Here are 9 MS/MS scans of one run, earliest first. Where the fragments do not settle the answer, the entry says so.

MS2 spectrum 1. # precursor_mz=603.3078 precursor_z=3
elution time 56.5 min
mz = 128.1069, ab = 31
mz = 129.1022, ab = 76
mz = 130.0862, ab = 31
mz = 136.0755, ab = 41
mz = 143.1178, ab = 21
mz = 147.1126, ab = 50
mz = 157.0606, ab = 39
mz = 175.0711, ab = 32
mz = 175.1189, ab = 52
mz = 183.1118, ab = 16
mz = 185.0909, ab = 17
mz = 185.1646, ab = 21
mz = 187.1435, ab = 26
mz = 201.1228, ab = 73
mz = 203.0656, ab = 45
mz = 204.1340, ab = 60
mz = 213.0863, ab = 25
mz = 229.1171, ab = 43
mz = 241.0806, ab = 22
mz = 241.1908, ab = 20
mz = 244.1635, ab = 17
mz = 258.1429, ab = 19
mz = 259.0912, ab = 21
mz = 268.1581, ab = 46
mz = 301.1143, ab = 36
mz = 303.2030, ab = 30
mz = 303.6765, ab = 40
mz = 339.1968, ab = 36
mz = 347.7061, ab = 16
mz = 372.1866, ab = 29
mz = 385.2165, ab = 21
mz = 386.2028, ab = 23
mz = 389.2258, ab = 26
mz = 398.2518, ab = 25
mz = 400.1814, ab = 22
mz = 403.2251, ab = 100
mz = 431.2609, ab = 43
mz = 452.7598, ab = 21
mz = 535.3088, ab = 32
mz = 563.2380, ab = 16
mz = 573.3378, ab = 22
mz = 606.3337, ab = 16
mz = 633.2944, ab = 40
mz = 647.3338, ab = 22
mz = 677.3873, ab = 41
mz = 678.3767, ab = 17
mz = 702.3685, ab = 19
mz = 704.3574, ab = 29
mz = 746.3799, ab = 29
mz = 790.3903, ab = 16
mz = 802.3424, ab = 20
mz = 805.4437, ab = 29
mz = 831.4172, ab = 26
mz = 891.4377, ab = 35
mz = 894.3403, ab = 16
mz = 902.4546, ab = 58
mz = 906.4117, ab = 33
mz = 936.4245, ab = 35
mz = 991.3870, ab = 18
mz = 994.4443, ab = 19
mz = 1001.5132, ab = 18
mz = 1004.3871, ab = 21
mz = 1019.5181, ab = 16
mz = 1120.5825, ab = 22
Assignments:
y1 +K	147.1126
y8	891.4377
y9 +K	1019.5181
y10 +T	1120.5825
b2 +VE	229.1171
y1-H2O	129.1022
y1-NH3	130.0862
y6-NH3	702.3685
y9-H2O	1001.5132
a2	201.1228
Peptide candidates:
- VEEESITKGDLETQTK at M+1 - 85%
Source protein: CAP-GLY domain containing linker protein 1 (Clip1, D3Z2Z1)
Residues: 444-459

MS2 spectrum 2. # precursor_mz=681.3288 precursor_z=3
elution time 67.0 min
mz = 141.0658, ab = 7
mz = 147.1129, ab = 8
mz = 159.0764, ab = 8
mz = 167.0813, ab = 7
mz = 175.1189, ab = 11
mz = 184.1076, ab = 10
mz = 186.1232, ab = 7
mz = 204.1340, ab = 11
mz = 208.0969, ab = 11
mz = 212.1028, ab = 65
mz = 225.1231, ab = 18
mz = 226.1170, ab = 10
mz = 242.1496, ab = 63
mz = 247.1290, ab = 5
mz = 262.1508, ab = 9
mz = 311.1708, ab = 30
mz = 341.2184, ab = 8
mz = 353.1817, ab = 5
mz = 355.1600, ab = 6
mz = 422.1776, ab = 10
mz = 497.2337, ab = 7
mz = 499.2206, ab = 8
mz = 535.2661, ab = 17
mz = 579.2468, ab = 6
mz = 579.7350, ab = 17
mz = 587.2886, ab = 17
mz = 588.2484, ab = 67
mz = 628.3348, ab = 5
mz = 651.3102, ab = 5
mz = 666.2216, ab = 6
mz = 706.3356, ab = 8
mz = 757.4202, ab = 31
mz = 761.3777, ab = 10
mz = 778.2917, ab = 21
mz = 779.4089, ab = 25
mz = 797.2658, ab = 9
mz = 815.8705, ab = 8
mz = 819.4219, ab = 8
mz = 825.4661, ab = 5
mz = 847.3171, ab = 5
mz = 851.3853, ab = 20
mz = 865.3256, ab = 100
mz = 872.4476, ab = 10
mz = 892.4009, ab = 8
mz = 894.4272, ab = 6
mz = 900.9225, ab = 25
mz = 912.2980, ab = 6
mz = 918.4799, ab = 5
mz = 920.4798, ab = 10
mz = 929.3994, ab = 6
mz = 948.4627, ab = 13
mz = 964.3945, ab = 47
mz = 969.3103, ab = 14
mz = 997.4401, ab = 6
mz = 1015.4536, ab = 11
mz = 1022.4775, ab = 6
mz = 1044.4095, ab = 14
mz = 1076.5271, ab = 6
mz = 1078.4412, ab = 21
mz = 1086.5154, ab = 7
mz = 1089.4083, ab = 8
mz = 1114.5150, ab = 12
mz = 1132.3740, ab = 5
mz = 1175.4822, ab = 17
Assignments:
y1 +K	147.1129
y2 +G	204.1340
y7	757.4202
y8 +D(na)	894.4272
y14²⁺	815.8705
y15²⁺ +A	851.3853
y16²⁺ +V	900.9225
b2 +LQ	242.1496
b3 +V	341.2184
y2-H2O	186.1232
y16-NH3²⁺	892.4009
b2-NH3	225.1231
Peptide candidates:
- LQVASDENYKDPTNLQGK, carrying a sodium ion in place of a proton (+21.982 Da) at an undetermined site - 40%

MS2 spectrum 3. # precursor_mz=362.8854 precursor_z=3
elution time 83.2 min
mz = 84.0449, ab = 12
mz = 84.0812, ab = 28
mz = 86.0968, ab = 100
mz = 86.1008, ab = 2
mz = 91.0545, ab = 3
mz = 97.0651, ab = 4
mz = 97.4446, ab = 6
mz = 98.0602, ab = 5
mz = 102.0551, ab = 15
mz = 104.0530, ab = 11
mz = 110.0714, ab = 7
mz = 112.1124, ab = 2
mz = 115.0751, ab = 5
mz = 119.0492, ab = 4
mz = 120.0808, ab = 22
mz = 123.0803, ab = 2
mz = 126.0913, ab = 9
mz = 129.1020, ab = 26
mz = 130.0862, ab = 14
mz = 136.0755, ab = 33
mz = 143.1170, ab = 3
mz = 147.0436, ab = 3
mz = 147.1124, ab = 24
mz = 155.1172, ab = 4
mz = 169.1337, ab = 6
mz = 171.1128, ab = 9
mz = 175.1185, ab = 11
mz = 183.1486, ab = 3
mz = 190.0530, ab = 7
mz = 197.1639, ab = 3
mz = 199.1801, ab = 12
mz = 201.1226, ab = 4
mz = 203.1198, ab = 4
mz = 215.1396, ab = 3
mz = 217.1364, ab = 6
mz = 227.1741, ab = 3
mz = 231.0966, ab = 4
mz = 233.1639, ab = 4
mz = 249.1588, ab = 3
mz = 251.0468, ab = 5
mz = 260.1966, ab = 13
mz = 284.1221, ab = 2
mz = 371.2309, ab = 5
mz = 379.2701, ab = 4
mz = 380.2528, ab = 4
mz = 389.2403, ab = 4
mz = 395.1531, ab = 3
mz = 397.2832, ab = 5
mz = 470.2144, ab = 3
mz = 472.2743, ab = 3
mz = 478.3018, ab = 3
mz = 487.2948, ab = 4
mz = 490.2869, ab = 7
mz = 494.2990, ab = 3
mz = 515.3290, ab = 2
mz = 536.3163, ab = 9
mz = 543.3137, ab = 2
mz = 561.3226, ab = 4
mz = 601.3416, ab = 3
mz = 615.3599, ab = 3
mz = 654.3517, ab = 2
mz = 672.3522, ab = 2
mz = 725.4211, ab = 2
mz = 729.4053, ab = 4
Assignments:
y1 +K	147.1124
y2 +L	260.1966
y3 +E	389.2403
y4 +T	490.2869
y5 +A	561.3226
b1 +(ac)-K	171.1128
b3 +LL	397.2832
y1-H2O	129.1020
y1-NH3	130.0862
y3-H2O	371.2309
y4-H2O	472.2743
y5-H2O	543.3137
y6-H2O	672.3522
b3-H2O	379.2701
b3-NH3	380.2528
a1	143.1170
Imm-E-H2O	84.0449
Imm-K-NH3	84.0812
Imm-L/I	86.0968
Imm-E	102.0551
Peptide candidates:
- (ac)-KLLEATELK - 85%
Source protein: Spectrin alpha chain, non-erythrocytic 1 (Sptan1, P16546)
Residues: 662-670

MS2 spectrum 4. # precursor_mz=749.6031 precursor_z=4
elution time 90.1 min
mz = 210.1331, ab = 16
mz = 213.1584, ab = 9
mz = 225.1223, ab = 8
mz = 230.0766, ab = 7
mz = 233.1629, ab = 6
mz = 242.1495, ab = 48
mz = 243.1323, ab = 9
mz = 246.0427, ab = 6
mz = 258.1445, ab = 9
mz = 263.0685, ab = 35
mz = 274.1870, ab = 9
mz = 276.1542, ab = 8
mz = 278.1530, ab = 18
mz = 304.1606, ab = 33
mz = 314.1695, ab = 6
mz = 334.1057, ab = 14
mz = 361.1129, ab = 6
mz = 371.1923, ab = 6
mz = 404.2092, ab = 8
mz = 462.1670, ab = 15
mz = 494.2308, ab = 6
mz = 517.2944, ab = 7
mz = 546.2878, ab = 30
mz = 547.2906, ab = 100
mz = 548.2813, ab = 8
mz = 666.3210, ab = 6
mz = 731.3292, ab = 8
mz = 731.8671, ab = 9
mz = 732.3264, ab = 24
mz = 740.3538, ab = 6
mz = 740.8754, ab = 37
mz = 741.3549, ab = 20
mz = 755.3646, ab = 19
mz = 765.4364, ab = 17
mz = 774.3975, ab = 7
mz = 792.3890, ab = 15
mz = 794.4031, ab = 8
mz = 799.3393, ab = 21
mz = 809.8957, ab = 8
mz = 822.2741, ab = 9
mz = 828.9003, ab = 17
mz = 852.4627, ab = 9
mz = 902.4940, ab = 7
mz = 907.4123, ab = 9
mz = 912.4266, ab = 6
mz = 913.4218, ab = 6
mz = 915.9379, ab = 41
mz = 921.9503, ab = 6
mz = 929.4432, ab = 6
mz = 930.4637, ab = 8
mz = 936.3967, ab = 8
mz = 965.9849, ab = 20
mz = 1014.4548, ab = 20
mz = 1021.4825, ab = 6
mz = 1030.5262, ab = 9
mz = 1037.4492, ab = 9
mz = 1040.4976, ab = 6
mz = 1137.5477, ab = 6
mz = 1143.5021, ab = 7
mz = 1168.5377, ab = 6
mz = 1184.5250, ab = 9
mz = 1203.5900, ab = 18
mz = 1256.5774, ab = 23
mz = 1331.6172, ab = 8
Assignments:
y2 +EK	276.1542
y3 +Q	404.2092
y4 +L	517.2944
y6 +QE	774.3975
y7 +K	902.4940
y13²⁺	809.8957
y15²⁺ +QI	930.4637
y16²⁺ +A	965.9849
b2 +DM(ox)	263.0685
b3 +A	334.1057
b4 +Q	462.1670
b7 +MND	822.2741
y2-H2O	258.1445
y15-NH3²⁺	921.9503
b18-H2O²⁺	1037.4492
Peptide candidates:
- DM(ox)AQMNDLQAQIEESNKEKQELQEK at M+2 - 98%
Source protein: Unconventional myosin-XVIIIa (Myo18a, Q9JMH9)
Residues: 1768-1792

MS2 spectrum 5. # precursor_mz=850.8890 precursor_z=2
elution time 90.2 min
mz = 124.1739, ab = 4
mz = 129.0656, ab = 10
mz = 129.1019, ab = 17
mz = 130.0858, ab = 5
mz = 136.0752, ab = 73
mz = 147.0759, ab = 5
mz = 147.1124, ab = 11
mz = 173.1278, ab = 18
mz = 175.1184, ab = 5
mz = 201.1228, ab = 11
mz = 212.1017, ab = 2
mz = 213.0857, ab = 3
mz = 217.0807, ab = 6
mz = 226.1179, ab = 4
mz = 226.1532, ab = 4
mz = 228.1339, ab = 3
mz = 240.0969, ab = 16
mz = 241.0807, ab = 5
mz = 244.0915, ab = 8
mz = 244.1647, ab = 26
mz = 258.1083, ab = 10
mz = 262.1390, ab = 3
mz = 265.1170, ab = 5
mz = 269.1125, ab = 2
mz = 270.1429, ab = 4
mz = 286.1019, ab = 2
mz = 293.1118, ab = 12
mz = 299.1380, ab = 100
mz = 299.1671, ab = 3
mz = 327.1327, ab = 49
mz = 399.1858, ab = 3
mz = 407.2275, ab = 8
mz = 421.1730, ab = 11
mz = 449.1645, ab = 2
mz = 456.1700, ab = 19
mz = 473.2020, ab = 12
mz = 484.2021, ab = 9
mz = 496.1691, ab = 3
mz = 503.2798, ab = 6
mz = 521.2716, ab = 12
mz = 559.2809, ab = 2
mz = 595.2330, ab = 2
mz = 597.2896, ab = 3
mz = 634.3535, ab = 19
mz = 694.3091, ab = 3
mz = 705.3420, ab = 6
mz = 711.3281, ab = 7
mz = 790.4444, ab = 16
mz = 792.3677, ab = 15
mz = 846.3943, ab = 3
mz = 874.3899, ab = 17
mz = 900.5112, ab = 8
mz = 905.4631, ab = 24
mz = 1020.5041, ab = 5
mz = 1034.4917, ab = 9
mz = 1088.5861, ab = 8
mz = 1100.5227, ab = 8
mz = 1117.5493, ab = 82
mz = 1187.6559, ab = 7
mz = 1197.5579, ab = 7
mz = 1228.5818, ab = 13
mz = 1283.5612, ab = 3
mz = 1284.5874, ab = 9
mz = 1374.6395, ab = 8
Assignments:
y1 +K	147.1124
y2 +P	244.1647
y3 +Y	407.2275
y4 +N	521.2716
y5 +L	634.3535
y7 +GV	790.4444
y8 +N(deam)	905.4631
y9 +D	1020.5041
y10 +P	1117.5493
y10²⁺	559.2809
y12 +EQ	1374.6395
b2 +YY	327.1327
b3 +E	456.1700
y1-H2O	129.1019
y1-NH3	130.0858
y2-H2O	226.1532
y10-NH3	1100.5227
y11-NH3	1228.5818
a2	299.1380
int. PD	213.0857
int. QP	226.1179
int. LN	228.1339
int. EQ-H2O	240.0969
int. EQ	258.1083
int. YE-CO	265.1170
int. YE	293.1118
int. YEQ	421.1730
int. PDN(deam)GV	484.2021
int. PDN(deam)GVL	597.2896
Imm-Y	136.0752
Peptide candidates:
- YYEQPDN(deam)GVLNYPK - 99%
Source protein: Sodium/potassium-transporting ATPase subunit beta-2 (Atp1b2, P14231)
Residues: 134-147

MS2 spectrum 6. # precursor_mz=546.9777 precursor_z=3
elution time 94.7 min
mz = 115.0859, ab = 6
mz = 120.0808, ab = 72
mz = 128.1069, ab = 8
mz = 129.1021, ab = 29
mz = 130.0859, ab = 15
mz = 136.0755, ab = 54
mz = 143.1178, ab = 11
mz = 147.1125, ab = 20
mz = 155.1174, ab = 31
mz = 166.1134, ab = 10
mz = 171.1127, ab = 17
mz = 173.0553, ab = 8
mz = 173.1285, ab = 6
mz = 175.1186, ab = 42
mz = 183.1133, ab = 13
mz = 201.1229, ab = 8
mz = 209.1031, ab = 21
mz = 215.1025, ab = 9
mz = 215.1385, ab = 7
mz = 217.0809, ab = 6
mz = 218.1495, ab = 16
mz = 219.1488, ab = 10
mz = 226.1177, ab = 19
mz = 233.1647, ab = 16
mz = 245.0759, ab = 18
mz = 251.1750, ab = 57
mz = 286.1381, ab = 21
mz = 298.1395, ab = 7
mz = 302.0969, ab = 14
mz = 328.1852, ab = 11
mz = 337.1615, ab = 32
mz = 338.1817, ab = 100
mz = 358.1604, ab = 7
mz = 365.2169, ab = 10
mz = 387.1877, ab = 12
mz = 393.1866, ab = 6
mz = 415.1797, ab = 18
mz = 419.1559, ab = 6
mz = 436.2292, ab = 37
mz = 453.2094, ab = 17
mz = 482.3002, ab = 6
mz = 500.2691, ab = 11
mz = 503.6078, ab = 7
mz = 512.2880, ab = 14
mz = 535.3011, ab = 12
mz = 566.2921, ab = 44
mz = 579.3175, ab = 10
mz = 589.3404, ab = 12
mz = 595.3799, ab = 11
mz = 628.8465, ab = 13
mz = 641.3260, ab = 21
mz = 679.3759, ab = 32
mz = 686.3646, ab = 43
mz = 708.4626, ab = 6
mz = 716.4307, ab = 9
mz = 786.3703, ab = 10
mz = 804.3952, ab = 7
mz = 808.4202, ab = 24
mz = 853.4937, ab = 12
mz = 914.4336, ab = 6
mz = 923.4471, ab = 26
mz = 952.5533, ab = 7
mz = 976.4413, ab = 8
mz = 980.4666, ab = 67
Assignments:
y1 +R	175.1186
y2²⁺ +R	166.1134
y9²⁺	579.3175
y10²⁺ +V	628.8465
y11²⁺ +D	686.3646
b4	482.3002
b5 +L	595.3799
b6 +L	708.4626
y6-NH3	786.3703
y7-NH3	914.4336
b2-NH3	251.1750
b3-H2O	365.2169
b3-H2O²⁺	183.1133
Peptide candidates:
- (+26)-LKDVLLQVEDERR - 75%

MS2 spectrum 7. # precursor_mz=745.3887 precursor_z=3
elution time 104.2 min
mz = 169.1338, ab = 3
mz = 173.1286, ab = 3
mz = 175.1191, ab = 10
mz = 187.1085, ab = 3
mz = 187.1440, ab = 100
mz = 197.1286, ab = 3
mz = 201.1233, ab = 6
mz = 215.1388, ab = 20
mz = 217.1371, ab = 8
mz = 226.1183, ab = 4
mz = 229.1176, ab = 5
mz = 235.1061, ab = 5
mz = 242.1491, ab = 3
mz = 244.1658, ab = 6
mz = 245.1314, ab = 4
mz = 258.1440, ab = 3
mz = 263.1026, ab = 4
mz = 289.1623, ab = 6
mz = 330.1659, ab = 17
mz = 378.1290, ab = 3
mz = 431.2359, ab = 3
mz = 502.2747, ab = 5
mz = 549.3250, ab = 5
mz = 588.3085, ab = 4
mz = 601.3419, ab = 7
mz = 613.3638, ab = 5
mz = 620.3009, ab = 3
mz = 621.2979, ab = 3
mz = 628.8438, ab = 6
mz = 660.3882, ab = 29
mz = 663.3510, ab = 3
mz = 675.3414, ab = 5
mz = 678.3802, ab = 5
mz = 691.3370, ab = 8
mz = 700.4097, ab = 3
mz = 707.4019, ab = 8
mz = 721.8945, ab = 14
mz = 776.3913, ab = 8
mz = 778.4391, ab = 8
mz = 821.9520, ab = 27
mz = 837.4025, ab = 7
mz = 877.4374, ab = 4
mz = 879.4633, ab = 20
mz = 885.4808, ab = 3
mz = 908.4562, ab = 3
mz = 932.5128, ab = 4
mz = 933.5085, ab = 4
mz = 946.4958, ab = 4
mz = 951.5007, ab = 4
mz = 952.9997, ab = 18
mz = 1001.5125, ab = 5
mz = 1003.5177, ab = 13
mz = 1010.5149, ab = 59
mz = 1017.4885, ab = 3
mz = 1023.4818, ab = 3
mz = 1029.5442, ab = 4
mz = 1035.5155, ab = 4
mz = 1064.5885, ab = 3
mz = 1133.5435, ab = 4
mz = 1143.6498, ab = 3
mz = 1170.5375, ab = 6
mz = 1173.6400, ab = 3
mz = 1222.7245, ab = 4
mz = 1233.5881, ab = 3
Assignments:
y1 +R	175.1191
y3 +QQ	431.2359
y4 +A	502.2747
y5 +V	601.3419
y6 +V	700.4097
y10	1029.5442
y12²⁺ +GR(me)	628.8438
y13²⁺ +V	678.3802
y14²⁺ +S	721.8945
y15²⁺ +L	778.4391
y16²⁺ +S	821.9520
y17²⁺ +D	879.4633
y18²⁺ +F	952.9997
y19²⁺ +D	1010.5149
b2 +TI	215.1388
b3 +D	330.1659
b13²⁺	675.3414
y19-H2O²⁺	1001.5125
b2-H2O	197.1286
b10-H2O	1017.4885
a2	187.1440
int. SL-CO	173.1286
int. SV	187.1085
int. SL	201.1233
int. ID	229.1176
int. DF-CO	235.1061
int. DF	263.1026
int. DFD	378.1290
Peptide candidates:
- TIDFDSLSVGR(me)GSGQVVAQQR - 90%
Source protein: Dihydropyrimidinase-related protein 2 (Dpysl2, A0AAQ4VMY7)
Residues: 49-69

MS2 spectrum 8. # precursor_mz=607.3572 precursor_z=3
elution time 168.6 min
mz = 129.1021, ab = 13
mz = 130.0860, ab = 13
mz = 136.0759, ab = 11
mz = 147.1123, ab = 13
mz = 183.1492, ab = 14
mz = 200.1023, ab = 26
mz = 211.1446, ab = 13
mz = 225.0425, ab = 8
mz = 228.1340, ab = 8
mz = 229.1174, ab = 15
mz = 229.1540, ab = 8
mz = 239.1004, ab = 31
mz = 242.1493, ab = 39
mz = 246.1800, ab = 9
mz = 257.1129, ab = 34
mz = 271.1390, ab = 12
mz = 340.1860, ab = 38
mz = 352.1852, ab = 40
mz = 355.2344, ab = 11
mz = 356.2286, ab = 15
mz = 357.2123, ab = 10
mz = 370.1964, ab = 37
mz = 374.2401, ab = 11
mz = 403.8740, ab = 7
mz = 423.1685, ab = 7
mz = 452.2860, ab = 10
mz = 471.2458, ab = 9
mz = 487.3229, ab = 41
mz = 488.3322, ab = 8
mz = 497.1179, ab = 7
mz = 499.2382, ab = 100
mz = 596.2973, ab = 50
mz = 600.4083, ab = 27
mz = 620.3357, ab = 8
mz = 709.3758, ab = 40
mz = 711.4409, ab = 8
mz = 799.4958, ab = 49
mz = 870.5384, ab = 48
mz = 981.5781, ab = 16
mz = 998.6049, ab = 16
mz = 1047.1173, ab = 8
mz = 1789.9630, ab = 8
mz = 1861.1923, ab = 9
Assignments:
y1 +K	147.1123
y2 +V	246.1800
y3 +Q	374.2401
y4 +L	487.3229
y5 +L	600.4083
y7 +AQ	799.4958
y8 +A	870.5384
y9 +Q	998.6049
b2 +(+26)-ET	257.1129
b3 +L	370.1964
b4 +E	499.2382
b5 +P	596.2973
b6 +L	709.3758
y1-H2O	129.1021
y1-NH3	130.0860
y2-NH3	229.1540
y3-H2O	356.2286
y3-NH3	357.2123
y6-NH3	711.4409
y9-NH3	981.5781
b2-H2O	239.1004
b3-H2O	352.1852
a2	229.1174
a4	471.2458
int. PL-CO	183.1492
int. QA	200.1023
int. PL	211.1446
int. QV	228.1340
int. IQ	242.1493
int. QAA	271.1390
int. LEP	340.1860
int. LIQ	355.2344
int. PLIQ	452.2860
Peptide candidates:
- (+26)-ETLEPLIQAAQLLQVK - 90%
Source protein: Unconventional myosin-Va (Myo5a, Q99104)
Residues: 1740-1755

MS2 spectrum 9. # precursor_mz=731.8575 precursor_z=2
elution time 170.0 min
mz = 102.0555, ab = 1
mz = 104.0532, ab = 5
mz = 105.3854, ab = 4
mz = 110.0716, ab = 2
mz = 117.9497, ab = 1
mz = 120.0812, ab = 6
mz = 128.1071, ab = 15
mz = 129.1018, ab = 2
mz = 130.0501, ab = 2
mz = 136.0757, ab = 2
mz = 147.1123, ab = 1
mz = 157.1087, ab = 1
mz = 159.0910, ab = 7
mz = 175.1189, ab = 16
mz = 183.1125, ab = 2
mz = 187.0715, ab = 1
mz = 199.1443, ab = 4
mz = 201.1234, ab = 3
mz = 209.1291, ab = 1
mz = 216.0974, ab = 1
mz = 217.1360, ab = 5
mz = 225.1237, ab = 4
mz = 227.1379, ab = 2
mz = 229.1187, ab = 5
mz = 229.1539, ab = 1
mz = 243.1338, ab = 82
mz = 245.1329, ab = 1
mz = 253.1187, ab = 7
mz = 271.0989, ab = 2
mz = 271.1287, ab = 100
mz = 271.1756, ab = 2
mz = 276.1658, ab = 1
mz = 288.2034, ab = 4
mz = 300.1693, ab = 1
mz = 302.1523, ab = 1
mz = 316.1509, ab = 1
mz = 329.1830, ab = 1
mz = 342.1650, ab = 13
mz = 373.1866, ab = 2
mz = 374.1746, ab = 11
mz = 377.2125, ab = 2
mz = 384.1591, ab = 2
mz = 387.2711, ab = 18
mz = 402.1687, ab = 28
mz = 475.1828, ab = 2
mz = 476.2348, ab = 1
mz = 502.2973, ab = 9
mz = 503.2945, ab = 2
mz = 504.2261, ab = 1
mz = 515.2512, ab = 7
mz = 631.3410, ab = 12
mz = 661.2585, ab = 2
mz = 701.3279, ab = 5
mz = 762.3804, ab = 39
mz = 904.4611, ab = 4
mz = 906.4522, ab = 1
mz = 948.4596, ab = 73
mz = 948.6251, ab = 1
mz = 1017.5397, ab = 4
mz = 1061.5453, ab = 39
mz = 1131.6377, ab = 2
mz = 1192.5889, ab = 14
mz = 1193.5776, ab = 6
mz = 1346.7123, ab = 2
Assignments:
y1 +R	175.1189
y2 +I	288.2034
y3 +V	387.2711
y4 +D	502.2973
y5 +E	631.3410
y6 +M	762.3804
y7 +W	948.4596
y8 +L	1061.5453
y9 +M	1192.5889
b2 +(ac)-DL	271.1287
b3 +M	402.1687
b4 +L	515.2512
b5 +W	701.3279
y1-H2O	157.1087
y2-NH3	271.1756
b2-H2O	253.1187
b3-H2O	384.1591
a1	130.0501
a2	243.1338
a3	374.1746
int. LM-CO	217.1360
int. LM	245.1329
int. LW	300.1693
int. MEDV	475.1828
Imm-E	102.0555
Imm-M	104.0532
Imm-W	159.0910
Peptide candidates:
- (ac)-DLMLWMEDVIR - 65%

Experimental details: In terms of species, the sample is from Mus musculus. The sample: material: whole brain lysate immunoprecipitate; treatment: anti-Gαo IP, GTPγS; dose: 100 µM nucleotide; extract: gel plug in-gel tryptic digest. The protease here was trypsin. Instrument: Q Exactive Plus; fragmentation: HCD.